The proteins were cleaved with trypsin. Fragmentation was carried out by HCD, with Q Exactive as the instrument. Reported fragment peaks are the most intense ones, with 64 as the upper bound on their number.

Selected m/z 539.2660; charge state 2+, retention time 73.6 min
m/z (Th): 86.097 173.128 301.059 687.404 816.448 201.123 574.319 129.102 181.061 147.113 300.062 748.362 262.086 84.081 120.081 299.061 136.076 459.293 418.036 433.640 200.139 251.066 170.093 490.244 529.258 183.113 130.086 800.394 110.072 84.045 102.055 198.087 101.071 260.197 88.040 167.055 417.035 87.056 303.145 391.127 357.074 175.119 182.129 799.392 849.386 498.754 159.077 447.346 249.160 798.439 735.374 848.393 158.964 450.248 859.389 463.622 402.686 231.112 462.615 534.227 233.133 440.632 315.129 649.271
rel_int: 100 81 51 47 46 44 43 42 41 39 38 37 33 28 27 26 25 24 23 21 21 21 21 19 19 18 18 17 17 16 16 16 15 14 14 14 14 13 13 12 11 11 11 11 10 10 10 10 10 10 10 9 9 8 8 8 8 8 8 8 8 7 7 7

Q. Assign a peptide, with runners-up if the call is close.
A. NM[Oxidation]ELDQAIK
Assignment confidence: confident, 99%

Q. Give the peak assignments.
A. 84.045: imm E-18, 84.081: imm K-17, 86.097: imm L/I, 87.056: a1, 88.040: imm D, 101.071: imm Q, 102.055: imm E, 129.102: y1-18, 130.086: y1-17, 147.113: y1, 198.087: b2-64, 260.197: y2, 262.086: b2, 315.129: int DQA, 391.127: b3, 459.293: y4, 574.319: y5, 687.404: y6, 798.439: y7-18, 816.448: y7